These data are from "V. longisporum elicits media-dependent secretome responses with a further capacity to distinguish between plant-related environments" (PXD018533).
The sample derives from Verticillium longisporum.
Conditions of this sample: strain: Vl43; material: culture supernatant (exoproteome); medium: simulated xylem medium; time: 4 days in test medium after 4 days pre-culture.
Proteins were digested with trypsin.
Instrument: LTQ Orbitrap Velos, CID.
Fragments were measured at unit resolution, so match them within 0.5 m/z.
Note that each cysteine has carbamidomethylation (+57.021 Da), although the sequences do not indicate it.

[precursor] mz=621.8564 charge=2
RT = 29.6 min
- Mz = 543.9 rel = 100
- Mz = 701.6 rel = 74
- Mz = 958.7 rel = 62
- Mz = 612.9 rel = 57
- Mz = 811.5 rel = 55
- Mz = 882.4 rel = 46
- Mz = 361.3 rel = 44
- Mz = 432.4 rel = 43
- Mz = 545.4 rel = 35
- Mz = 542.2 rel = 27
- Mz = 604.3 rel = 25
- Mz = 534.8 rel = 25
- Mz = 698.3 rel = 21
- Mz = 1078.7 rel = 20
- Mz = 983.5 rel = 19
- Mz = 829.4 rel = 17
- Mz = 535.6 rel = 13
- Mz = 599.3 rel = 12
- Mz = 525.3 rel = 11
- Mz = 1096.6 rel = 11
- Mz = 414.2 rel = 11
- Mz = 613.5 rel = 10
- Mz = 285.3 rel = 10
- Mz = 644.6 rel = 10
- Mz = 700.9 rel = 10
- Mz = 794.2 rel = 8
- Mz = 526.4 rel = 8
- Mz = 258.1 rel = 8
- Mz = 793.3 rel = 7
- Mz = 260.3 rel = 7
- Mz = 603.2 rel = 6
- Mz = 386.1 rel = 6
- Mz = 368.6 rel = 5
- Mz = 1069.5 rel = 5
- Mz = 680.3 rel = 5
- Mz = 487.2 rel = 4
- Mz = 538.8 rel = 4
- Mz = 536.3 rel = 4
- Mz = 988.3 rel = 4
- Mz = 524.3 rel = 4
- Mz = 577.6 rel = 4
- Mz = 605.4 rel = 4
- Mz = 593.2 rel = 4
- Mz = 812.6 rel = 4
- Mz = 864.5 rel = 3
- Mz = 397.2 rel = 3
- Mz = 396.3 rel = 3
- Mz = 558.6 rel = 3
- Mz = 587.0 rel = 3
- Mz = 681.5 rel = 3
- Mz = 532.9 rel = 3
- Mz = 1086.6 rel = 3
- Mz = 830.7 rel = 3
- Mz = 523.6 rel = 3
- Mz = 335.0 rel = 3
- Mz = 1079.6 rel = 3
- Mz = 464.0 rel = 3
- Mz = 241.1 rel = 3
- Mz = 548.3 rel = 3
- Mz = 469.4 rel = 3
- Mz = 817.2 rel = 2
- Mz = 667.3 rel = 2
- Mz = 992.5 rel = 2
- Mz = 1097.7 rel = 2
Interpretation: GVQEQGVIATIK, probability 0.99
Molecular formula: C54H95N15O18 | Mass error: +0.2 ppm | Intensity explained: 81% | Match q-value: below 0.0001 | Stretches of unproven order: G1-V2
Assignments:
260.3	y(2)+
361.3	y(3)+
432.4	y(4)+
545.4	y(5)+
644.6	y(6)+
701.6	y(7)+
829.4	y(8)+
958.7	y(9)+
1086.6	y(10)+
543.9	y(10)++
285.3	b(3)+
414.2	b(4)+
542.2	b(5)+
599.3	b(6)+
698.3	b(7)+
811.5	b(8)+
882.4	b(9)+
983.5	b(10)+
1096.6	b(11)+
534.8	y(10)-H2O++
396.3	b(4)-H2O+
397.2	b(4)-NH3+
524.3	b(5)-H2O+
525.3	b(5)-NH3+
680.3	b(7)-H2O+
864.5	b(9)-H2O+
1078.7	b(11)-H2O+
386.1	a(4)+
612.9	precursor-H2O++
1097.7	b(11)+ isotope